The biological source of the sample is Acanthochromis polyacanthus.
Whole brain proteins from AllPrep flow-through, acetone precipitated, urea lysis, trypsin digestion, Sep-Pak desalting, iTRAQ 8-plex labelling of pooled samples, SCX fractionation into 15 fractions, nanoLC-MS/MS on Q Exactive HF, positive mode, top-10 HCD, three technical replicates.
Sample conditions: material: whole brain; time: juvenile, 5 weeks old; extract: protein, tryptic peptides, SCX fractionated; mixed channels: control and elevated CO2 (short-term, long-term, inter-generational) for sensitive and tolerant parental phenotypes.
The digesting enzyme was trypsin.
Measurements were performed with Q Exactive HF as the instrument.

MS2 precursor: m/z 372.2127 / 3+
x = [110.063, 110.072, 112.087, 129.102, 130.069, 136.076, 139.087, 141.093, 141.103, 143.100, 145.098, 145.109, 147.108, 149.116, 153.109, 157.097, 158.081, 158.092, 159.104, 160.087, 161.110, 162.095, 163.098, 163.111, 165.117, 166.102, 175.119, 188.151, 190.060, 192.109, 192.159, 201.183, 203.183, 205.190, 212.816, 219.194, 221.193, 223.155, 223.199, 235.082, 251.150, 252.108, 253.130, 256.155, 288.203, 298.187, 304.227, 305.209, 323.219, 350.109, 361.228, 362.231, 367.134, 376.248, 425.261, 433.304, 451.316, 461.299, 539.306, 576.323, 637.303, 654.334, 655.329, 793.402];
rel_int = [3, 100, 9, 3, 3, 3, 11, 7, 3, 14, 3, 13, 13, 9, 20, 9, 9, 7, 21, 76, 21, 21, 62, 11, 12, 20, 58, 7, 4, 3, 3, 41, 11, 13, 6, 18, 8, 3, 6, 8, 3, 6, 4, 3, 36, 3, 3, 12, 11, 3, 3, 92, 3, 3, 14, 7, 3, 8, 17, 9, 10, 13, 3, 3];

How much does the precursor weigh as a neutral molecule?
Applying (m/z − 1.00728) × 3 yields 1113.616 Da.

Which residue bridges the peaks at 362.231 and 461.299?
For a gap of 99.068, the match is valine (V), with residue mass 99.068.

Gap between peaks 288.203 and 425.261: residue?
Gap of 137.058 observed, consistent with residue mass 137.059 for histidine (H).

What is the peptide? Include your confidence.
1. (+304.21)-GVDNHIR: high, 99%

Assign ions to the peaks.
imm. H 110.072
b1 362.231
y1 175.119
y2 288.203
y4 539.306
y3 425.261
y5 654.334
y5-NH3 637.303
b3 576.323
imm. R-NH3 112.087
b2 461.299
y1-NH3 158.092
a2 433.304
internal DNH 367.134

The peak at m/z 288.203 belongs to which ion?
At m/z 288.203 the ion is y2, which denotes the last 2 residues (IR), charge 1+.

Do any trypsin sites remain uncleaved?
None were missed.

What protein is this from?
Branched-chain-amino-acid aminotransferase (A0A3Q1GMY6), residues 107 to 113 (other genes whose proteins hold it: 2).

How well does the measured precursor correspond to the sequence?
Computed m/z 372.2139, giving -3.1 ppm error.